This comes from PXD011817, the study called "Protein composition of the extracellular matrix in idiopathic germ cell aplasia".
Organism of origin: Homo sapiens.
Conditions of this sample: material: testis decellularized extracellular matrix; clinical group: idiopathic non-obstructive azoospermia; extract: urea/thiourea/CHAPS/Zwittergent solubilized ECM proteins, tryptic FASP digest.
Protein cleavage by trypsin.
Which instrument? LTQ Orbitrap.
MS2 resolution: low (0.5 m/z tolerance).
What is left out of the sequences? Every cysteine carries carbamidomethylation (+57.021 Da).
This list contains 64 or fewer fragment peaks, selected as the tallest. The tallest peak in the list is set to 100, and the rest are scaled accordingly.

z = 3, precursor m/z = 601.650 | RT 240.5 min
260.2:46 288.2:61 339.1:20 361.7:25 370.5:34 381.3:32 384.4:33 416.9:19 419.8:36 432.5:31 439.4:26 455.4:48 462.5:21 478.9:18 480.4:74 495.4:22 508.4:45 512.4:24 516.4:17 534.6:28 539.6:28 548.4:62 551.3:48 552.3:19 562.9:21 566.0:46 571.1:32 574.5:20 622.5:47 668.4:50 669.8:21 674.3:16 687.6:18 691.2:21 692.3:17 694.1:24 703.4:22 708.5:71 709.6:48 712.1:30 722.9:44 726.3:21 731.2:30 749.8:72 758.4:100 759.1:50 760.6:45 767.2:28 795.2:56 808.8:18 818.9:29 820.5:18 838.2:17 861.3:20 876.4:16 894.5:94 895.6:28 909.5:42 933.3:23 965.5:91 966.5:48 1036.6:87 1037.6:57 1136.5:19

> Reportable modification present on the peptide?
No.

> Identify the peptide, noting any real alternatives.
{"TWKDHVAAWDVIFSK": "confident, 99%"}

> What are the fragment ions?
| m/z | ion |
|---|---|
| 381.3 | y3 |
| 708.5 | y6 |
| 894.5 | y7 |
| 965.5 | y8 |
| 1036.6 | y9 |
| 758.4 | y13^2+ |
| 288.2 | b2 |
| 668.4 | b5 |
| 384.4 | b6^2+ |
| 419.8 | b7^2+ |
| 909.5 | b8 |
| 455.4 | b8^2+ |
| 548.4 | b9^2+ |
| 712.1 | b12^2+ |
| 539.6 | b9-H2O^2+ |
| 260.2 | a2 |
| 895.6 | y7 13C |
| 966.5 | y8 13C |
| 1037.6 | y9 13C |

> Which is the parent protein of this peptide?
Cholesterol side-chain cleavage enzyme, mitochondrial (CYP11A1, P05108), residues 262 to 276.